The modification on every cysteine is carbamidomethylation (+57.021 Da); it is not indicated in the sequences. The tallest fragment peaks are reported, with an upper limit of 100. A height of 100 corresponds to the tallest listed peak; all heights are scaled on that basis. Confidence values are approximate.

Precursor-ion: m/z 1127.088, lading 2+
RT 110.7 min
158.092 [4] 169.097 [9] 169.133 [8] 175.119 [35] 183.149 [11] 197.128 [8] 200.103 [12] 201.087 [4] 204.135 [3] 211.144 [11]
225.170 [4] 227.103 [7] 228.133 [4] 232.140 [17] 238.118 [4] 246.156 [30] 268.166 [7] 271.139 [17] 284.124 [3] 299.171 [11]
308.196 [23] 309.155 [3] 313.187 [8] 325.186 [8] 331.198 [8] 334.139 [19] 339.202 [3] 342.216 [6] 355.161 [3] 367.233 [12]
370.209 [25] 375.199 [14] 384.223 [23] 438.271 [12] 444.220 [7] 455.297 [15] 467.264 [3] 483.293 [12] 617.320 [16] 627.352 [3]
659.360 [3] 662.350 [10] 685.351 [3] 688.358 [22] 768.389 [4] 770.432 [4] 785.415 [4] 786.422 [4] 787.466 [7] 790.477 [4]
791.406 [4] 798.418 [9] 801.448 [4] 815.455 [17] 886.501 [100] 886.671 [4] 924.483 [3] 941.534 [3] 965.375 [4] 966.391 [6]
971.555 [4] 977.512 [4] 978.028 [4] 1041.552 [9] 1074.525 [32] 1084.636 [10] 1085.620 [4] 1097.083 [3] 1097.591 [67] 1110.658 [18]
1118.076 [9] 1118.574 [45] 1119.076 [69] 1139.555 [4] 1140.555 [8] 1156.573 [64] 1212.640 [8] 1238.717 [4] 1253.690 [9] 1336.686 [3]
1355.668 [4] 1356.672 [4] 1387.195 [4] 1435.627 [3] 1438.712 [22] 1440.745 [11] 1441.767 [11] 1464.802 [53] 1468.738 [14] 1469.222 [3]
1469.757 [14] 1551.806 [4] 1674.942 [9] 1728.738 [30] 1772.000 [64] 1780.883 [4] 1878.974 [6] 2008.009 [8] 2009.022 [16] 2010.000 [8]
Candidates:
  RLFGPMIPEDAQLPAIEEAR (prob. 99%)
Modifications: none
Source protein: C4-dicarboxylate transport transcriptional regulatory protein DctD (dctD-1, Q5LS76)
Protein's organism: Ruegeria pomeroyi
Order taken from the database: R1-M6, P8-E9, A11-Q12, I16-E17
Ion assignments: 175.119 (y1); 246.156 (y2); 375.199 (y3); 617.320 (y5); 688.358 (y6); 785.415 (y7); 1097.591 (y10); 1212.640 (y11); 1438.712 (y13); 1551.806 (y14); 815.455 (b7); 1041.552 (b9); 1156.573 (b10); 1355.668 (b12); 1468.738 (b13); 1878.974 (b17); 2008.009 (b18); 158.092 (y1-NH3); 768.389 (y7-NH3); 685.351 (b6-NH3); 798.418 (b7-NH3); 1139.555 (b10-NH3); 787.466 (a7); 1118.076 (precursor-H2O++); 1118.574 (precursor-NH3++); 313.187 (internal-AQL); 339.202 (internal-QLP); 1119.076 (precursor-NH3++ 13C); 1356.672 (b12 13C); 2009.022 (b18 13C)

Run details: The study's record names Alteromonas macleodii and Ruegeria pomeroyi DSS-3. Recorded for this sample: strain: DSS-3; material: cells; medium: acetate. Digestion was done with trypsin. Measurements were performed with Orbitrap Fusion as the instrument.